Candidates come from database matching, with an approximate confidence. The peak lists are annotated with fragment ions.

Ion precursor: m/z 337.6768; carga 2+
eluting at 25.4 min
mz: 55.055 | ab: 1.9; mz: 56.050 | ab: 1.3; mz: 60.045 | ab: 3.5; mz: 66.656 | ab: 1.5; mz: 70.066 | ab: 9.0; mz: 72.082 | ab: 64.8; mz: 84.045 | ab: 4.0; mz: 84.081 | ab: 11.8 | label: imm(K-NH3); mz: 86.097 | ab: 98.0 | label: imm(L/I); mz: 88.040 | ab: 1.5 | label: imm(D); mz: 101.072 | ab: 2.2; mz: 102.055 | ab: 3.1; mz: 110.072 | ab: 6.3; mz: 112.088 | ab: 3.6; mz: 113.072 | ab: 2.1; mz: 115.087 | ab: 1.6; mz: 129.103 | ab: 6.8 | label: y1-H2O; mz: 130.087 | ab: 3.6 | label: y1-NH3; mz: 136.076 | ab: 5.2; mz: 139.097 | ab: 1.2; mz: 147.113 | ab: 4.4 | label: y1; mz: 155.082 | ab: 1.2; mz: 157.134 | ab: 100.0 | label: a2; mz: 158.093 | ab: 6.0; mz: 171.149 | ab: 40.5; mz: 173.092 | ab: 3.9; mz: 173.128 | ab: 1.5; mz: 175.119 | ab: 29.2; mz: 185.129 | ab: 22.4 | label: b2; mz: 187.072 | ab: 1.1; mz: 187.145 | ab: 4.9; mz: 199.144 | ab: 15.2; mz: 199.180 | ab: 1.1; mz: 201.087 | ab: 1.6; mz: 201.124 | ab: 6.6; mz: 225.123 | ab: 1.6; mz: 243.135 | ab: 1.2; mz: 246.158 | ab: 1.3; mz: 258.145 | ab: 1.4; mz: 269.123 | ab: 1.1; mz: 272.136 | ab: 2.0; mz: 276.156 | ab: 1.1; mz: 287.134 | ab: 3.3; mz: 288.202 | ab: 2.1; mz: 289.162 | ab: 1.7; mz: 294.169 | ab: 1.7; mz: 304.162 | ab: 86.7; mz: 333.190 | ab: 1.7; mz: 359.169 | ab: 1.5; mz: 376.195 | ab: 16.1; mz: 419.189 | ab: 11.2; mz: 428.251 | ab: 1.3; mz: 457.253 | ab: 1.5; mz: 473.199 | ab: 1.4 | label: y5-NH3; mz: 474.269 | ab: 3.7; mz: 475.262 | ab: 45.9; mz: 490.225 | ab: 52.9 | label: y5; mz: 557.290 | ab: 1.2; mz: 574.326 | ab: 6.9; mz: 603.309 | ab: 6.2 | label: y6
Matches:
1. AINGDGK 80%
2. anything else 20%
Observed mass: 673.339 Da

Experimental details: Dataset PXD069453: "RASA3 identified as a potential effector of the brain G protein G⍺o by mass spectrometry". Sample: Mus musculus. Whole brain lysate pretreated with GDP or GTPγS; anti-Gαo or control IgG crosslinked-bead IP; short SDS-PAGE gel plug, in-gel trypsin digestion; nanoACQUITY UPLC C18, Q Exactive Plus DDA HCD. The sample: material: whole brain lysate immunoprecipitate; treatment: control IgG IP; extract: gel plug in-gel tryptic digest. Peptides were generated by digestion with trypsin. Instrument for these spectra: Q Exactive Plus.